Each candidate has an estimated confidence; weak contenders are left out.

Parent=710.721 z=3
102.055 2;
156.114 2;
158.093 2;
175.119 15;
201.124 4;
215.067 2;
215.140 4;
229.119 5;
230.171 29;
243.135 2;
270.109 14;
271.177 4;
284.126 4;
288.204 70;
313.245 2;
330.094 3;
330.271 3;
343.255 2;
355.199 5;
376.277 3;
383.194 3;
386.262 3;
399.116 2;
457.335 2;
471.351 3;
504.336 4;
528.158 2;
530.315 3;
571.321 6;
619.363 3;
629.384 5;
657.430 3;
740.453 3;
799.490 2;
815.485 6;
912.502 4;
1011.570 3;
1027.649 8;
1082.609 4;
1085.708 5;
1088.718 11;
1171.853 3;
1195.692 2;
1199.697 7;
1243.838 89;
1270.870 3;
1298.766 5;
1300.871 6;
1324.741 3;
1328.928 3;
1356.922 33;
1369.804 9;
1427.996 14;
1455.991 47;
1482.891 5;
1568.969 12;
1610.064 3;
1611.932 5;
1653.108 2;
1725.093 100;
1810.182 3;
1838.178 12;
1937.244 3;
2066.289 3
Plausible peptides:
1. [+42.0106]-GDDSEWLK[+229.1629]LPVDQK[+229.1629] [90%]
Chemical formula: C90[13C]8H154N20[15N]2O30
Backbone bonds with an ion: 6 of 13
Protein: Cytoskeleton-associated protein 5 (CKAP5, Q14008)
Residues: 2-15
Organism: Homo sapiens
Precursor neutral mass: 2129.141 Da
Residues whose order the peaks leave open: G1-D2, S4-L9, P10-V11
Ion assignments: imm E (102.055), b2 (215.067), whole tag (230.171), b3 (330.094), y1 (376.277), b4-H2O (399.116), y2 (504.336), b5-H2O (528.158), y3 (619.363), y5 (815.485)

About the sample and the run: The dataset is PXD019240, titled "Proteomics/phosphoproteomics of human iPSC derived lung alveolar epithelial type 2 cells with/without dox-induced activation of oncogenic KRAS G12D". This one is from Homo sapiens. Sample conditions: strain: iPSC line with NKX2-1 GFP and SFTPC tdTomato reporters; material: iPSC-derived alveolar epithelial type 2 cells; genotype: doxycycline-inducible KRAS G12D in AAVS1; extract: whole proteome; tmt mix: doxycycline vs vehicle. Digestion of the proteins employed trypsin. The data come from Q Exactive HF-X. Fragment m/z values are singly charged equivalents where a charge could be assigned, and as recorded otherwise.